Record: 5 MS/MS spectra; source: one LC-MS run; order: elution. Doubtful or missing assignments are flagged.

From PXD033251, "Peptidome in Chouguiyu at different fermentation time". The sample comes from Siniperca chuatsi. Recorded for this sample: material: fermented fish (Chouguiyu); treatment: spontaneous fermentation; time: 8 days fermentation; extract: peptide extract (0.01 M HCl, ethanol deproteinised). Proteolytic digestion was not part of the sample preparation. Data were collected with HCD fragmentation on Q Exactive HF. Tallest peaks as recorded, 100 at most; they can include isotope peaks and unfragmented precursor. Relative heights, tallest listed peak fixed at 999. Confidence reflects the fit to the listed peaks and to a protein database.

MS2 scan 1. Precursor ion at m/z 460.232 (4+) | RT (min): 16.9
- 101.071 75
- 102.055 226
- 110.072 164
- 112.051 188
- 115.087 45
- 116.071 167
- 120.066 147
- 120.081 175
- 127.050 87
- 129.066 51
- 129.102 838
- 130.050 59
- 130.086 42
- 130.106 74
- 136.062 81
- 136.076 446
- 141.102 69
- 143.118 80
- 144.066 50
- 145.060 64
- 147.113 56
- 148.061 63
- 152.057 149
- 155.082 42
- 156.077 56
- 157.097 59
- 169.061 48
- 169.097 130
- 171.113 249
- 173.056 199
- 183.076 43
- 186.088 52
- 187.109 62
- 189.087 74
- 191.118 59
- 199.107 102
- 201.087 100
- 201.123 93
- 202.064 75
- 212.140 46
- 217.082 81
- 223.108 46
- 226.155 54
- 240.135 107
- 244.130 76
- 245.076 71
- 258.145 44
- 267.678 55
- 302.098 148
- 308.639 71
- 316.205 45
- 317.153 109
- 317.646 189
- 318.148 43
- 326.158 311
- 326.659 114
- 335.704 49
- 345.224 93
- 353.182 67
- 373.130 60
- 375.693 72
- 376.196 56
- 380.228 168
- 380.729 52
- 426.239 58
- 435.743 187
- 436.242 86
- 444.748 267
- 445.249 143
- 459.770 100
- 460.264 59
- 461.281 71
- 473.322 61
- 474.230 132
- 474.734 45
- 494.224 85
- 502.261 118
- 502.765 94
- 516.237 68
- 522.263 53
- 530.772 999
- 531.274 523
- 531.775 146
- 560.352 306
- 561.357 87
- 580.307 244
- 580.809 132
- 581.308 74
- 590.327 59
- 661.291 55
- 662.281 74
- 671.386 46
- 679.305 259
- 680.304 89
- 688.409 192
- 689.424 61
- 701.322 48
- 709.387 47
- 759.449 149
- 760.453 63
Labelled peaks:
  101.071 imm(Q)
  102.055 imm(E)
  136.076 imm(Y)
  169.061 b2-NH3
  171.113 y2-H2O
  186.088 b2
  302.098 int(GDE)
  335.704 y6-H2O 2+
  345.224 y3
  380.228 y7 2+
  380.729 y7 2+ isotope
  435.743 y8-H2O 2+
  436.242 y8-H2O 2+ isotope
  444.748 y8 2+
  445.249 y8 2+ isotope
  473.322 y4
  494.224 int(KDSY)
  502.261 y9 2+
  502.765 y9 2+ isotope
  516.237 b5
  522.263 y10-NH3 2+
  530.772 y10 2+
  531.274 y10 2+ isotope
  531.775 y10 2+ 2nd isotope
  560.352 y5
  561.357 y5 isotope
  580.307 y11 2+
  580.809 y11 2+ isotope
  581.308 y11 2+ 2nd isotope
  661.291 b6-H2O
  662.281 b6-NH3
  671.386 y6-NH3
  679.305 b6
  680.304 b6 isotope
  688.409 y6
  759.449 y7
  760.453 y7 isotope
Candidates:
* GQKDSYVGDEAQSKRGI, probability 0.99
Bonds covered: 11 of 16

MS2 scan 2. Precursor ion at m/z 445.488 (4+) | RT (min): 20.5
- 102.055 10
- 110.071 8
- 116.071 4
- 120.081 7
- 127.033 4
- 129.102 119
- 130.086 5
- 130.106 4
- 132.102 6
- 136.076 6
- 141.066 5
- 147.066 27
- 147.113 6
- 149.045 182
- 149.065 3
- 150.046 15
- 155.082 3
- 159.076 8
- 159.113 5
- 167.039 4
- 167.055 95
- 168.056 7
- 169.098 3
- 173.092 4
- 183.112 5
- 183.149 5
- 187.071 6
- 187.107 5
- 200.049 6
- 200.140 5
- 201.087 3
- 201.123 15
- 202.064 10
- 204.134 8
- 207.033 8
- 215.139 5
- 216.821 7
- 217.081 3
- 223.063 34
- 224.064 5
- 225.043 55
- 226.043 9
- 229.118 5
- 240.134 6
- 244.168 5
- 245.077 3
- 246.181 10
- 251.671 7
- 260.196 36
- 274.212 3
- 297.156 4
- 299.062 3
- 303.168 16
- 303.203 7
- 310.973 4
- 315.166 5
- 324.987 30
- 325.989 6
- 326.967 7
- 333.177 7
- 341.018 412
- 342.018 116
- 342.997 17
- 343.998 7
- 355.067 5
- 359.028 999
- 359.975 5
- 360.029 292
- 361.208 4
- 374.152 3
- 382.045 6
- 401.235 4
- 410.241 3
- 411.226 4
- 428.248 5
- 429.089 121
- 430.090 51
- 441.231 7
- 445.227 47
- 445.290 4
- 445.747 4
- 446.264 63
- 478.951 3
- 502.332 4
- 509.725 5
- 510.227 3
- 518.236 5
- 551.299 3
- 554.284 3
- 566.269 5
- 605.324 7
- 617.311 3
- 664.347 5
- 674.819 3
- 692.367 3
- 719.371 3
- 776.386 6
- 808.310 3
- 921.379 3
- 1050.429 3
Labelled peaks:
  102.055 imm(E)
  129.102 y1-H2O
  130.086 y1-NH3
  130.106 y1-H2O isotope
  136.076 imm(Y)
  147.113 y1
  187.107 y2-NH3
  204.134 y2
  251.671 y5 2+
  303.203 y3
  441.231 precursor-NH3 4+
  502.332 y5
  509.725 b8-NH3 2+
  510.227 b8-NH3 2+ isotope
  518.236 b8 2+
  566.269 b9-NH3 2+
  674.819 b11 2+
  776.386 y13 2+
Candidates:
* KVDEERYDLEAKVGK, probability 0.60
* none of these, probability 0.40

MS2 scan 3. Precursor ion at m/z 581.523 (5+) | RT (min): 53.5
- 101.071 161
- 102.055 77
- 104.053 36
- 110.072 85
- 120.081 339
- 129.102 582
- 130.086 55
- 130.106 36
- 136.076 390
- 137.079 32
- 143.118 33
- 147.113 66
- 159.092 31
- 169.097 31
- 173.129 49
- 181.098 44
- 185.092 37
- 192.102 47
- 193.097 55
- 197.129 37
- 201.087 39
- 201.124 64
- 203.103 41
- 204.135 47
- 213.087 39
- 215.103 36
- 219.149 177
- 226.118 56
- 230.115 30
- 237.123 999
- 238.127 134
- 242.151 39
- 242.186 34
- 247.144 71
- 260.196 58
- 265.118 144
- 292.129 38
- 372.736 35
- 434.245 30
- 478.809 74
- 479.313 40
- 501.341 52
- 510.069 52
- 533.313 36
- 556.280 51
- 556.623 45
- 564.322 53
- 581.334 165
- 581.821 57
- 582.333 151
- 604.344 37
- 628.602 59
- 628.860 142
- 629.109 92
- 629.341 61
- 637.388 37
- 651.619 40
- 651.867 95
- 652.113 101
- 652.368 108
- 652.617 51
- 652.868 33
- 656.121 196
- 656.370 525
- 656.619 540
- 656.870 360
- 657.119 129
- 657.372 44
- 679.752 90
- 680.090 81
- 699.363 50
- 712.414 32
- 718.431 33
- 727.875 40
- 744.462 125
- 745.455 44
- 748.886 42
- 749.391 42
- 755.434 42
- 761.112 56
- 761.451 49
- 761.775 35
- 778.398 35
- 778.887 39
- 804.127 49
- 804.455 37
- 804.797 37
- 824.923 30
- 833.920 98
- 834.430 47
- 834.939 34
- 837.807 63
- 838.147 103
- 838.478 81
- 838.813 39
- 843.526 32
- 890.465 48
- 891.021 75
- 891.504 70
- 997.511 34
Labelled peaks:
  101.071 imm(Q)
  102.055 imm(E)
  129.102 y1-H2O
  130.086 y1-NH3
  130.106 y1-H2O isotope
  136.076 imm(Y)
  137.079 imm(Y) isotope
  147.113 y1
  237.123 a2
  238.127 a2 isotope
  242.186 y2-H2O
  260.196 y2
  265.118 b2
  372.736 y6 2+
  478.809 y8 2+
  479.313 y8 2+ isotope
  501.341 y4
  679.752 y17 3+
  680.090 y17 3+ isotope
  744.462 y6
  761.112 y19 3+
  761.451 y19 3+ isotope
  804.127 y20 3+
  804.455 y20 3+ isotope
  804.797 y20 3+ 2nd isotope
  837.807 y21 3+
  838.147 y21 3+ isotope
  838.478 y21 3+ 2nd isotope
  838.813 y21 3+ 3rd isotope
  843.526 y7
  891.021 y15 2+
Candidates:
* TYQTEEDKKNVVRLQDLVDKLQLK, probability 0.99
Bonds covered: 12 of 23

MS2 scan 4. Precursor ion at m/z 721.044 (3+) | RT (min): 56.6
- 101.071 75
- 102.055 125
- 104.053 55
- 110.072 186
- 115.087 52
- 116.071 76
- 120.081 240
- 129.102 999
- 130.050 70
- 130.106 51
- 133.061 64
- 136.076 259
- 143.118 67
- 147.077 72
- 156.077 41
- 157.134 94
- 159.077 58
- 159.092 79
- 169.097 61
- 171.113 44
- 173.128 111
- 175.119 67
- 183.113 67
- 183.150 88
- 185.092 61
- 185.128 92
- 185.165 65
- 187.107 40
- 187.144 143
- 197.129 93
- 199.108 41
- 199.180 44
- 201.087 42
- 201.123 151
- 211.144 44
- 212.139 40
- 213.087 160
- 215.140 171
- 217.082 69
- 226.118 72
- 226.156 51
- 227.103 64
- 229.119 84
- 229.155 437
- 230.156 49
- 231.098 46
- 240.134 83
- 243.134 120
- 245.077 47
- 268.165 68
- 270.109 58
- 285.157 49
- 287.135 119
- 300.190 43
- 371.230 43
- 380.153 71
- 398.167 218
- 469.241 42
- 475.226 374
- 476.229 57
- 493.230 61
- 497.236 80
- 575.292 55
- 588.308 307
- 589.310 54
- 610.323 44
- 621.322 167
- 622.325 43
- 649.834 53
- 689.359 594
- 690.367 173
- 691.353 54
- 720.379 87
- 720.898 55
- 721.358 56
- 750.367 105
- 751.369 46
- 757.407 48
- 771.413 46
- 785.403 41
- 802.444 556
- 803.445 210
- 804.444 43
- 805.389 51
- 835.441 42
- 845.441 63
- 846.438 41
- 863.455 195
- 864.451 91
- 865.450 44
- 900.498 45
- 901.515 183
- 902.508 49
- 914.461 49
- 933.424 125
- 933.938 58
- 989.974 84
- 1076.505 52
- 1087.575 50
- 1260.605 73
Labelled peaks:
  101.071 imm(Q)
  102.055 imm(E)
  136.076 imm(Y)
  175.119 y1
  215.140 a2
  243.134 b2
  270.109 int(PDG)
  285.157 int(GQV)
  287.135 y2-NH3
  371.230 b3
  398.167 int(PDGQ)
  475.226 y4
  476.229 y4 isotope
  493.230 int(SYEL)
  497.236 int(PDGQV)
  588.308 y5
  589.310 y5 isotope
  610.323 int(PDGQVI)
  621.322 b5
  622.325 b5 isotope
  649.834 y12 2+
  689.359 y6
  690.367 y6 isotope
  750.367 b6
  751.369 b6 isotope
  785.403 y7-NH3
  802.444 y7
  803.445 y7 isotope
  804.444 y7 2nd isotope
  835.441 b15-NH3 2+
  845.441 b7-H2O
  846.438 b7-H2O isotope
  863.455 b7
  864.451 b7 isotope
  865.450 b7 2nd isotope
  901.515 y8
  1260.605 b11
Candidates:
* LEKSYELPDGQVITIGNER, probability 0.99
Bonds covered: 11 of 18

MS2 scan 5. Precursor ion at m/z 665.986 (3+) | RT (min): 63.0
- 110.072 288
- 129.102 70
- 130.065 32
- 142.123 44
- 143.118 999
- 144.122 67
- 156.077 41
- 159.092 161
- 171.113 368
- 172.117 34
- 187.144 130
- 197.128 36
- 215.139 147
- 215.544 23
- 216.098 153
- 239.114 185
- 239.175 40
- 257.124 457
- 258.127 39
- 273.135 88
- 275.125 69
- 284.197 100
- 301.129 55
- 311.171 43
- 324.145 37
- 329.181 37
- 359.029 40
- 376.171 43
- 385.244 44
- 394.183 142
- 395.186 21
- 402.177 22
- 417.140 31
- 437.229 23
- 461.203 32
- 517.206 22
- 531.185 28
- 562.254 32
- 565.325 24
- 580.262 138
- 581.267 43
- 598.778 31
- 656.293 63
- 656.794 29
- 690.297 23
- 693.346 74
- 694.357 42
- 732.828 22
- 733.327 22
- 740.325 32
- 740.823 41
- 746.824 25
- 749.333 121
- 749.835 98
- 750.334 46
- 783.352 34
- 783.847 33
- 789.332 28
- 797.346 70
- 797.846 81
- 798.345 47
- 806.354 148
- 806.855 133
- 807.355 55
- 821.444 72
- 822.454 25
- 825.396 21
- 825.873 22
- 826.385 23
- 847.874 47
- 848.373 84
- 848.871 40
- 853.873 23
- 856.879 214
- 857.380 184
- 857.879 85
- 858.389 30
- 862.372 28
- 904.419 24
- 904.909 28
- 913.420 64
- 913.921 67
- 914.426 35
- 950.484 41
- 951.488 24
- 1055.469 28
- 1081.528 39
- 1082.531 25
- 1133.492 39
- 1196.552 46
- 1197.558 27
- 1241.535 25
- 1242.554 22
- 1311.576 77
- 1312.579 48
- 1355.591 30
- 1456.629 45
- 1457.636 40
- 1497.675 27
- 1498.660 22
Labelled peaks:
  110.072 imm(H)
  143.118 a2
  144.122 a2 isotope
  159.092 imm(W)
  171.113 b2
  172.117 b2 isotope
  187.144 int(IT-CO)
  197.128 int(IT-H2O)
  215.139 int(IT)
  216.098 int(TN)
  239.114 y2-H2O
  257.124 y2
  258.127 y2 isotope
  273.135 int(NW-CO)
  275.125 int(HH)
  284.197 b3
  301.129 int(NW)
  311.171 int(ITN-H2O)
  324.145 int(WH)
  329.181 int(ITN)
  376.171 y3-H2O
  385.244 b4
  394.183 y3
  395.186 y3 isotope
  402.177 int(TNW)
  417.140 int(WDD)
  437.229 int(IWH)
  461.203 int(WHH)
  517.206 int(TNWD)
  531.185 int(NWDD)
  562.254 y4-H2O
  565.325 int(KIWH)
  580.262 y4
  581.267 y4 isotope
  598.778 y9 2+
  656.293 y10 2+
  656.794 y10 2+ isotope
  693.346 y5
  740.325 y11-H2O 2+
  740.823 y11-NH3 2+
  749.333 y11 2+
  749.835 y11 2+ isotope
  750.334 y11 2+ 2nd isotope
  797.346 y12-H2O 2+
  797.846 y12-NH3 2+
  798.345 y12-NH3 2+ isotope
  806.354 y12 2+
  806.855 y12 2+ isotope
  807.355 y12 2+ 2nd isotope
  821.444 y6
  822.454 y6 isotope
  847.874 y13-H2O 2+
  848.373 y13-NH3 2+
  848.871 y13-NH3 2+ isotope
  856.879 y13 2+
  857.380 y13 2+ isotope
  857.879 y13 2+ 2nd isotope
  904.419 y14-H2O 2+
  904.909 y14-NH3 2+
  913.420 y14 2+
  913.921 y14 2+ isotope
  914.426 y14 2+ 2nd isotope
  950.484 y7
  951.488 y7 isotope
  1081.528 y8
  1082.531 y8 isotope
  1196.552 y9
  1197.558 y9 isotope
  1311.576 y10
  1312.579 y10 isotope
Candidates:
* GIITNWDDMEKIWHHT, probability 0.99
Bonds covered: 13 of 15
Protein: Skeletal muscle alpha-actin (Q6TKP3)